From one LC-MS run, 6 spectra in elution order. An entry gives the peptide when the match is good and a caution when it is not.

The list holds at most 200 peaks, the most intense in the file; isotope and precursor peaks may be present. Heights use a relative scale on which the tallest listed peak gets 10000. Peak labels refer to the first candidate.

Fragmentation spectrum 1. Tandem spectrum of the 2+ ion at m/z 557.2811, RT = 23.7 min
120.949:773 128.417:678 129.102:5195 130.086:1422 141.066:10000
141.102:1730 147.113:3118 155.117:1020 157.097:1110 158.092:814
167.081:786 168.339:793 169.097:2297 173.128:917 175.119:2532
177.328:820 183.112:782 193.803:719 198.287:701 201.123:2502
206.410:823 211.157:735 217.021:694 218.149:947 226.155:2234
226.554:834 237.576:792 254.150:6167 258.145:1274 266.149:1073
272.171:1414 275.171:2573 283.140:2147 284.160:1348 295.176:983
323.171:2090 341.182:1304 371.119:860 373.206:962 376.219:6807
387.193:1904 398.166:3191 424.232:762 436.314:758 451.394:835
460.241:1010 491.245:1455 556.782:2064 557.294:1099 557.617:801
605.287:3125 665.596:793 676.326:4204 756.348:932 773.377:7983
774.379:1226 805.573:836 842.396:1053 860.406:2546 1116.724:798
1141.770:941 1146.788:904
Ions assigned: y1-H2O at 129.10, y1-NH3 at 130.09, b2 at 141.07, int(PA-CO) at 141.10, y1 at 147.11, int(PA) at 169.10, y2-NH3 at 201.12, y2 at 218.15, a3 at 226.16, b3 at 254.15, y3-NH3 at 258.15, y3 at 275.17, int(PAN) at 283.14, b4-H2O at 323.17, b4 at 341.18, y4 at 376.22, y8^2 at 387.19, int(PAND) at 398.17, y5 at 491.25, y6 at 605.29, y7 at 676.33, y8-NH3 at 756.35, y8 at 773.38, y8 isotope at 774.38, y9-H2O at 842.40, y9 at 860.41
Peptide call: [Delta:H(2)C(2)]-GGLSPANDTGAK
Confidence: high
Other possibilities: none found
Matched intensity: 70% | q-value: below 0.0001

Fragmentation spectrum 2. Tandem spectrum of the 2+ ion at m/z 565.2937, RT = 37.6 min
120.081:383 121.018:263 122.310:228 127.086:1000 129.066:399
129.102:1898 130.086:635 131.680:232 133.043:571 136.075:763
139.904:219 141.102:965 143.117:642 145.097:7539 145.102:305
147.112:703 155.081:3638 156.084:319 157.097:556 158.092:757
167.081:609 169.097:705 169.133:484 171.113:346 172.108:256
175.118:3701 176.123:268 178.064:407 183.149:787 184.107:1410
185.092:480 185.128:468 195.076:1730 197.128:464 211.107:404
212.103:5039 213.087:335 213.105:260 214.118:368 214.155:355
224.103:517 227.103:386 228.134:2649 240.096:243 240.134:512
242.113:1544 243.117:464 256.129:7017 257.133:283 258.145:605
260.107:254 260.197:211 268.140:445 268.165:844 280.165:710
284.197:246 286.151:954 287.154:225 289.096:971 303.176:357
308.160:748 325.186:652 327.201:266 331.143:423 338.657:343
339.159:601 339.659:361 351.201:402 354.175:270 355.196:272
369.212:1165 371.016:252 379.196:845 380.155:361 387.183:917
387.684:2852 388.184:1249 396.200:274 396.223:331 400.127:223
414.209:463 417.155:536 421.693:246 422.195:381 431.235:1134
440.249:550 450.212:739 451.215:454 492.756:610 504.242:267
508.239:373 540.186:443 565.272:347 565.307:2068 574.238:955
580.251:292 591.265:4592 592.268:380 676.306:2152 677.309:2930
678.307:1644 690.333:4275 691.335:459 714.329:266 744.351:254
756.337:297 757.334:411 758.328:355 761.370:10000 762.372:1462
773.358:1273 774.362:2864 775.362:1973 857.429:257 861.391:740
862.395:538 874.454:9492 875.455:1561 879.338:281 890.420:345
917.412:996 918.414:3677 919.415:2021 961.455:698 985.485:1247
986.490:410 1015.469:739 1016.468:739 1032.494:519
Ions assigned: imm(C(cam)) at 133.04, int(AV-CO) at 143.12, y1-NH3 at 158.09, int(AV) at 171.11, y1 at 175.12, y1 isotope at 176.12, int(LA) at 185.13, a2 at 228.13, b2 at 256.13, b2 isotope at 257.13, int(VC[Carbamidomethyl]) at 260.11, int(LAV) at 284.20, y2-NH3 at 286.15, y2-NH3 isotope at 287.15, int(C[Carbamidomethyl]Q) at 289.10, y2 at 303.18, int(AVC[Carbamidomethyl]) at 331.14, b3-H2O at 351.20, b3 at 369.21, y3-NH3 at 414.21, int(C[Carbamidomethyl]QQ) at 417.16, y3 at 431.24, b4 at 440.25, y4-NH3 at 574.24, y4 at 591.27, y4 isotope at 592.27, y5 at 690.33, y5 isotope at 691.34, y6-NH3 at 744.35, y6 at 761.37, y6 isotope at 762.37, y7-NH3 at 857.43, y7 at 874.45, y7 isotope at 875.46, y8-NH3 at 985.49, y8-NH3 isotope at 986.49
Peptide call: [Delta:H(2)C(2)]-TQLAVC[Carbamidomethyl]QQR
Confidence: moderate
Other possibilities: none found

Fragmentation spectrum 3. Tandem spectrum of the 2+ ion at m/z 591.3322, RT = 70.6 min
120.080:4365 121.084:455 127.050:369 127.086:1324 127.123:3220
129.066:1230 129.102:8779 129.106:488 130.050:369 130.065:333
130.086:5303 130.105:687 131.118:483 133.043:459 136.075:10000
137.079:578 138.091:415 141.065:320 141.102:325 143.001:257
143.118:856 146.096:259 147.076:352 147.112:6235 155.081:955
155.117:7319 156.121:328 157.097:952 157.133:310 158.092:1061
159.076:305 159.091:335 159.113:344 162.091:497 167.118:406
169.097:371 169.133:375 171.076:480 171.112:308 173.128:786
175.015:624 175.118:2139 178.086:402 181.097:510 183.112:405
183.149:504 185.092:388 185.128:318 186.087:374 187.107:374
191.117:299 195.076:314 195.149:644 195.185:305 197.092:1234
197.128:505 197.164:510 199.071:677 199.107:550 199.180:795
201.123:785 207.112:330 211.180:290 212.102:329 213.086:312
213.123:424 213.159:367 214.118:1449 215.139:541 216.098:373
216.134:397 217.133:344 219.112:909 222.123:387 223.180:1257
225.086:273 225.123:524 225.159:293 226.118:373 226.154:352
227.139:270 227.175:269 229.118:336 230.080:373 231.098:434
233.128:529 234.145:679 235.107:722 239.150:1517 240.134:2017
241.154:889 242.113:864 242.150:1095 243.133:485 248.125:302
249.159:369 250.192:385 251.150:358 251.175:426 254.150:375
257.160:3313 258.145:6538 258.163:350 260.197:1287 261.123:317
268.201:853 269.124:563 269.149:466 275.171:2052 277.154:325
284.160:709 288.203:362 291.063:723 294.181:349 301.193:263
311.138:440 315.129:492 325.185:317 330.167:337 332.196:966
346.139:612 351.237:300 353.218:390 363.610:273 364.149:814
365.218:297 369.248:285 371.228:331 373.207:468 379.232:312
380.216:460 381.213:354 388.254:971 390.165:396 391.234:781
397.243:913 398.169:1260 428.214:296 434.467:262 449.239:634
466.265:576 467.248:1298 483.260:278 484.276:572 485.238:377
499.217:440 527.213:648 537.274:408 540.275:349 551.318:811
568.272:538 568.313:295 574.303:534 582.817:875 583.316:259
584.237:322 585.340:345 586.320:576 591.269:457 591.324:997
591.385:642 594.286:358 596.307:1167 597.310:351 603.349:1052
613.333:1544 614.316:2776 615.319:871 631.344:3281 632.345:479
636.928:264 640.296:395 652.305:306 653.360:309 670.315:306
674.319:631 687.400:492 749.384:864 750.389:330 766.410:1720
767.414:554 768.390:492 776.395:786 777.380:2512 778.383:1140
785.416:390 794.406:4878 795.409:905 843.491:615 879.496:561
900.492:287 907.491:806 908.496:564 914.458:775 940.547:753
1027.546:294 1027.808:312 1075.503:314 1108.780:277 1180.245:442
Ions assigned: imm(F) at 120.08, imm(F) isotope at 121.08, a1 at 127.12, y1-H2O at 129.10, y1-NH3 at 130.09, imm(Y) at 136.08, imm(Y) isotope at 137.08, y1 at 147.11, b1 at 155.12, b1 isotope at 156.12, int(SF-CO) at 207.11, int(LE-CO) at 215.14, int(LE-H2O) at 225.12, int(SF) at 235.11, int(IQ) at 242.15, int(LE) at 243.13, int(YI-CO) at 249.16, b2-H2O at 250.19, b2-NH3 at 251.18, y2-H2O at 257.16, y2-NH3 at 258.15, y2-H2O isotope at 258.16, b2 at 268.20, y2 at 275.17, int(YI) at 277.15, int(FY) at 311.14, int(LES) at 330.17, int(ESF-H2O) at 346.14, int(ESF) at 364.15, a3 at 369.25, y3-NH3 at 371.23, b3-H2O at 379.23, b3-NH3 at 380.22, y3 at 388.25, b3 at 397.24, int(SFY) at 398.17, b4-H2O at 466.27, b4-NH3 at 467.25, b4 at 484.28, int(ESFY) at 527.21, y4 at 551.32, precursor-NH3^2 at 582.82, precursor-NH3^2 isotope at 583.32, a5 at 603.35, b5-H2O at 613.33, b5-NH3 at 614.32, b5-NH3 isotope at 615.32, b5 at 631.34, b5 isotope at 632.35, a6 at 766.41, a6 isotope at 767.41, y6-NH3 at 768.39, b6-H2O at 776.40, b6-NH3 at 777.38, b6-NH3 isotope at 778.38, y6 at 785.42, b6 at 794.41, b6 isotope at 795.41, a7 at 879.50, b7 at 907.49, b7 isotope at 908.50, y7 at 914.46, y8 at 1027.55
Peptide call: [Delta:H(2)C(2)]-KLESFYIQK
Confidence: high
Other possibilities: none found
Matched intensity: 59% | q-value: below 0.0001

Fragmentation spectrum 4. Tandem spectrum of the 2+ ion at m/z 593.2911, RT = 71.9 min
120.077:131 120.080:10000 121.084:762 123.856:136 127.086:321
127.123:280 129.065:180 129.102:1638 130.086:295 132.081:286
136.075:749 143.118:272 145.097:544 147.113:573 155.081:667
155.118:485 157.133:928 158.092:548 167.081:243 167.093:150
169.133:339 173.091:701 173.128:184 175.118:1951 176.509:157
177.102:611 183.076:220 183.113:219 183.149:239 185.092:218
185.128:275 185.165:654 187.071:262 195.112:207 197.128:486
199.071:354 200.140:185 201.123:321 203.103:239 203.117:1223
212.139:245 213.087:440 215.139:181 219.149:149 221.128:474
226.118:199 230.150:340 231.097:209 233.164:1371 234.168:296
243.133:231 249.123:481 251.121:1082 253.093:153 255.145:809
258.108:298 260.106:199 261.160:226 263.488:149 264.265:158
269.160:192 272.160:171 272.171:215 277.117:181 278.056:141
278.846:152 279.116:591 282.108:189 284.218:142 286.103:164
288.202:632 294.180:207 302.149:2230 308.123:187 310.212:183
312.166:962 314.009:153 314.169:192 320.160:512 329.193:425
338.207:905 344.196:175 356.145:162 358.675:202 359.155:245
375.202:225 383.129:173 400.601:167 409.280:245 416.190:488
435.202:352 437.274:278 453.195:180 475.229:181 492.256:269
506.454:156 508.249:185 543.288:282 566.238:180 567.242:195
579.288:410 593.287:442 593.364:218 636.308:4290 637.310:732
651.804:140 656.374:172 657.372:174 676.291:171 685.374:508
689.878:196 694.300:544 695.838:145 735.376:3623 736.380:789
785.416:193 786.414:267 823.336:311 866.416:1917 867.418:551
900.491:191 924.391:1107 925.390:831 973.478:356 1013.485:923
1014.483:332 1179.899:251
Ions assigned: imm(F) at 120.08, imm(F) isotope at 121.08, imm(Y) at 136.08, a2 at 145.10, b2-H2O at 155.08, y1-NH3 at 158.09, b2 at 173.09, y1 at 175.12, int(TF-CO) at 221.13, int(TF) at 249.12, int(FM-CO) at 251.12, y2-NH3 at 255.15, y2 at 272.17, int(FM) at 279.12, b3-H2O at 302.15, int(GSY) at 308.12, y3-NH3 at 312.17, b3 at 320.16, y3 at 329.19, int(FMVG) at 435.20, y4-NH3 at 475.23, y4 at 492.26, y5 at 579.29, precursor^2 at 593.29, y6 at 636.31, y6 isotope at 637.31, y7 at 735.38, y7 isotope at 736.38, y8 at 866.42, y8 isotope at 867.42, y9 at 1013.49, y9 isotope at 1014.48
Peptide call: ATFMVGSYGPR
Confidence: very high
Other possibilities: none found
Elemental formula: C53H80N14O15S | Matched intensity: 56% | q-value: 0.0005

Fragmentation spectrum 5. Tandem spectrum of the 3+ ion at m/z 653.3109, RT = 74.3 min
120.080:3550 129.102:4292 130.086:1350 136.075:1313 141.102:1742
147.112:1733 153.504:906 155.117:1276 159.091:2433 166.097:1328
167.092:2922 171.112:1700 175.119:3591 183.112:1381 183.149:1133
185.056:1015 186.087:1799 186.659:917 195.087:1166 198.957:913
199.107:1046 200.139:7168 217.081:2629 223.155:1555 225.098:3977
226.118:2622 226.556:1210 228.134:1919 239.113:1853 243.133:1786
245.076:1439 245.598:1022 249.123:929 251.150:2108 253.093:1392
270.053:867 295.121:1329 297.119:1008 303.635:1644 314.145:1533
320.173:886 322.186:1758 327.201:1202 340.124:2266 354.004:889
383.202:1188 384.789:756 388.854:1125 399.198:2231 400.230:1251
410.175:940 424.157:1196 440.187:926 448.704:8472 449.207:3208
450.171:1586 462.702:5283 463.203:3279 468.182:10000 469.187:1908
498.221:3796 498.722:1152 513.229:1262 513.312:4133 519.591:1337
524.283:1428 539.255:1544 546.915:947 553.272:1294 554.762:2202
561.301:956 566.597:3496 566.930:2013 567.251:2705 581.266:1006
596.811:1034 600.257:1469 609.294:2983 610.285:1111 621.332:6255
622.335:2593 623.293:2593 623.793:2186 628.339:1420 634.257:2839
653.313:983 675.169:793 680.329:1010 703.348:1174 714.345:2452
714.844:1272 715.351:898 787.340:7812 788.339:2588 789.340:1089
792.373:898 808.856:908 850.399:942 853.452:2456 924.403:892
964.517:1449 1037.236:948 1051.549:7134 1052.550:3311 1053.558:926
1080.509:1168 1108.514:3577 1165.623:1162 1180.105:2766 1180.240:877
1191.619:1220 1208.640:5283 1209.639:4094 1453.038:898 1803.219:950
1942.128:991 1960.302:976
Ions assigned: y2-H2O at 243.13, b3 at 399.20, b7^2 at 462.70, b7^2 isotope at 463.20, b8^2 at 498.22, b8^2 isotope at 498.72, y4 at 513.23, b9^2 at 554.76, y5 at 600.26, b10^2 at 623.29, b10^2 isotope at 623.79, precursor^3 at 653.31, b12-H2O^2 at 714.35, b12-H2O^2 isotope at 714.84, b12-H2O^2 2nd isotope at 715.35, b6 at 787.34, b6 isotope at 788.34, b6 2nd isotope at 789.34, y7 at 850.40, b7 at 924.40, b9 at 1108.51
Peptide call: [Delta:H(2)C(2)]-RTDLC[Carbamidomethyl]DHALHISHDEL
Confidence: moderate
Other possibilities: none found

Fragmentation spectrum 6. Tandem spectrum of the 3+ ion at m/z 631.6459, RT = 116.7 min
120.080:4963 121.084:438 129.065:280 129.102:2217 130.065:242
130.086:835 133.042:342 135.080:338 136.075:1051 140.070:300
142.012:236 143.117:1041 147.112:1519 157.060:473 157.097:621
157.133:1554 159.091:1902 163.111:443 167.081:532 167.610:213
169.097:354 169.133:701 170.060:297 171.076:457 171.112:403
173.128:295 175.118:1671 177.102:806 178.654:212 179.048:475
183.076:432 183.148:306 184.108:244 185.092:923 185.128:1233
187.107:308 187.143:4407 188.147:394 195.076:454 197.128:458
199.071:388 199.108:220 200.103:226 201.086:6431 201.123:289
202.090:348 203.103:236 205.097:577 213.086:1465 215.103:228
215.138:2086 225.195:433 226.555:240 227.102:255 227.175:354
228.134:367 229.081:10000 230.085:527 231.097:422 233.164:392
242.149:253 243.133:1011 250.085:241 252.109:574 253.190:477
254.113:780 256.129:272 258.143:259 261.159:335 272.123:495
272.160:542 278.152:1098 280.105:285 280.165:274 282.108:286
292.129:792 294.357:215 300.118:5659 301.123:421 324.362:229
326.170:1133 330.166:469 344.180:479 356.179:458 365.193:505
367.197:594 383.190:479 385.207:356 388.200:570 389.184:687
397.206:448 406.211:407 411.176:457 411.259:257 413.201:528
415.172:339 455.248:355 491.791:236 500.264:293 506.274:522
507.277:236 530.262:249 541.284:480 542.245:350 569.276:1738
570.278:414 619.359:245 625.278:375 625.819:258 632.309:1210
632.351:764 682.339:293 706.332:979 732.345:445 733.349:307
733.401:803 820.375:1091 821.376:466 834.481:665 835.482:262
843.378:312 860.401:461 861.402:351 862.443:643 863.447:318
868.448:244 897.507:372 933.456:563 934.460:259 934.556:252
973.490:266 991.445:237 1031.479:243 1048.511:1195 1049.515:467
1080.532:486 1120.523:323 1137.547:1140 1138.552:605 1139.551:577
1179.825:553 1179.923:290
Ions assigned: imm(F) at 120.08, imm(F) isotope at 121.08, y1-H2O at 129.10, y1-NH3 at 130.09, imm(Y) at 136.08, int(LG-CO) at 143.12, y1 at 147.11, int(AL-CO) at 157.13, int(LG) at 171.11, int(GF-CO) at 177.10, int(AL) at 185.13, int(TL-CO) at 187.14, int(TL-CO) isotope at 188.15, int(TL-H2O) at 197.13, a2 at 201.09, a2 isotope at 202.09, int(ET-CO) at 203.10, int(GF) at 205.10, int(ET-H2O) at 213.09, int(TL) at 215.14, int(LN) at 228.13, b2 at 229.08, b2 isotope at 230.09, int(ET) at 231.10, int(FL-CO) at 233.16, int(LE) at 243.13, int(NH) at 252.11, int(FL) at 261.16, a3 at 272.12, int(TLG) at 272.16, y2 at 278.15, b3-H2O at 282.11, int(YQ) at 292.13, b3 at 300.12, b3 isotope at 301.12, int(LET-H2O) at 326.17, int(LET) at 344.18, int(LNH) at 365.19, a4 at 385.21, y3-H2O at 388.20, y3-NH3 at 389.18, y3 at 406.21, b4 at 413.20, int(NHY) at 415.17, b5 at 542.25, y4 at 569.28, y4 isotope at 570.28, b6-H2O at 625.28, y10^2 at 625.82, y5 at 706.33, y12-NH3^2 at 732.35, y6 at 820.38, y6 isotope at 821.38, y7 at 933.46, y7 isotope at 934.46, y8 at 1080.53, y9-NH3 at 1120.52, y9 at 1137.55, y9 isotope at 1138.55, y9 2nd isotope at 1139.55
Peptide call: [Delta:H(2)C(2)]-SDALETLGFLNHYQMK
Confidence: high
Other possibilities: none found
Matched intensity: 67% | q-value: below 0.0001

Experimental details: The sample originates from Homo sapiens. The study characterises S656, a molecular glue degrader that drives CRL4-dependent degradation of cyclin K, found in a phenotypic screen of primary acute myeloid leukemia specimens. Whole-proteome mass spectrometry compared OCI-AML5 cells treated for 5 hours with 8 µM S656 or DMSO vehicle in biological triplicate. Conditions of this sample: strain: OCI-AML5; material: cells. The sample was digested using trypsin. Tandem mass spectra were obtained on Q Exactive HF by means of HCD fragmentation.